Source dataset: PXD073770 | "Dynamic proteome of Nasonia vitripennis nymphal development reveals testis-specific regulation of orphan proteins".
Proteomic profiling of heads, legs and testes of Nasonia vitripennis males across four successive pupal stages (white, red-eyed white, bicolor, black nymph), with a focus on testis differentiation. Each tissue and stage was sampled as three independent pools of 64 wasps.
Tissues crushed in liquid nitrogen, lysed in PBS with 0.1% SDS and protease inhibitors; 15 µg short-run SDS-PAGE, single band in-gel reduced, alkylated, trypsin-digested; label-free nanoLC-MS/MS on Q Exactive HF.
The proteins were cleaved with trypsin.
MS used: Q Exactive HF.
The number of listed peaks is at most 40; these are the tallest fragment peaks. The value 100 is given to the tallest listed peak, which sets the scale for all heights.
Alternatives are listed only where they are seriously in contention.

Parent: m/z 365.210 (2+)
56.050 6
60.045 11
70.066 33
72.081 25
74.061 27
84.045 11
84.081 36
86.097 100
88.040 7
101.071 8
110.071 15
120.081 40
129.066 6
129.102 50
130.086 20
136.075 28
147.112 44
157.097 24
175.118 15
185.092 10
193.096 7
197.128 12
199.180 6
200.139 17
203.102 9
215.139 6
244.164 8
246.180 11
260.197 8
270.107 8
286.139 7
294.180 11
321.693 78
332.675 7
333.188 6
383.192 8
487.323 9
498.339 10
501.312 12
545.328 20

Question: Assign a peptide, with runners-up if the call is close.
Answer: SPGDLLK
Certainty: 0.85
Other contenders: SPAEVVK (0.10)
More than one peptide fits the precursor and some of the fragments.

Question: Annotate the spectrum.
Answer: 86.10 (imm(L/I)), 321.69 (y6++), 129.10 (y1-H2O), 147.11 (y1), 84.08 (imm(K-NH3)), 70.07 (imm(P)), 157.10 (a2), 130.09 (y1-NH3), 545.33 (y5), 60.05 (a1), 185.09 (b2), 270.11 (internal-PGD), 383.19 (internal-PGDL), 260.20 (y2), 286.14 (internal-GDL), 88.04 (imm(D))